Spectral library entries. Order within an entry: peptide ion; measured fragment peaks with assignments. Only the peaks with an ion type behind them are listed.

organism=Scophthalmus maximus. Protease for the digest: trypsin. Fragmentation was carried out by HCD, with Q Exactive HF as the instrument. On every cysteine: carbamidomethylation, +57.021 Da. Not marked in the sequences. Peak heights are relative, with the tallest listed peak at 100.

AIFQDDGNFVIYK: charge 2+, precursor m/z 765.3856
120.081 100 Imm-F
129.102 9 y1-H2O
130.086 6 y1-NH3
136.076 7 Imm-Y
147.113 18 y1
157.134 64 a2
185.129 39 b2
276.134 34 int(FQ)
310.176 31 y2
332.198 9 b3
391.160 10 int(FQD)
423.260 22 y3
522.329 10 y4
590.785 12 y10-H2O++
599.789 5 y10++
664.813 9 y11-NH3++
669.399 7 y5
673.324 10 y11++
783.439 4 y6
840.462 16 y7
955.490 27 y8
1052.514 4 y9-H2O
1070.516 82 y9
1180.566 4 y10-H2O
1181.550 26 y10-NH3
1198.575 22 y10
1345.643 30 y11
ID confidence: 99%

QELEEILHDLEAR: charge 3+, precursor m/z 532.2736
110.072 75 Imm-H
175.118 38 y1
241.083 41 b2-NH3
246.156 45 y2
354.169 24 b3-NH3
370.687 93 y6++
427.234 34 y7++
446.576 25 y11+++
483.774 48 y8++
526.273 100 p-H2O+++
545.270 36 b9-H2O++
548.300 31 y9++
603.310 64 y5
612.815 58 y10++
669.349 25 y11++
669.856 33 y11++ M+1
724.351 43 b6-H2O
740.370 66 y6
ID confidence: 99%

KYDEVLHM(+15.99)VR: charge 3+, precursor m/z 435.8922
110.071 100 Imm-H
136.076 95 Imm-Y
175.119 48 y1
245.077 29 int(DE)
247.646 42 y4-CH4SO++
274.188 20 y2
279.098 39 int(YD)
279.644 40 y4++
336.186 23 y5++
344.145 20 int(DEV)
357.225 48 y3-CH4SO
408.140 44 int(YDE)
414.560 75 p-CH4SO+++
421.222 46 y3
430.218 100 p-NH3+++
441.236 15 y7-H2O++
450.243 20 y7++
475.756 33 y8-CH4SO++
494.284 75 y4-CH4SO
507.757 50 y8++
519.210 18 b4-NH3
536.232 17 b4
557.288 82 y9-CH4SO++
558.280 99 y4
589.288 95 y9++
618.277 21 b5-NH3
635.308 42 b5
671.366 54 y5
748.384 17 b6
ID confidence: 99%

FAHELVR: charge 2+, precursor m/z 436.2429
110.071 35 Imm-H
120.081 28 Imm-F
175.119 12 y1
191.118 16 a2
209.104 6 int(AH)
219.113 4 b2
267.109 5 int(HE)
274.188 3 y2
327.190 100 y5++
356.172 9 b3
362.709 30 y6++
387.271 13 y3
427.235 2 p-H2O++
479.263 2 int(HELV)
485.214 3 b4
498.305 2 y4-H2O
516.314 44 y4
598.301 2 b5
653.373 34 y5
724.410 8 y6
ID confidence: 98%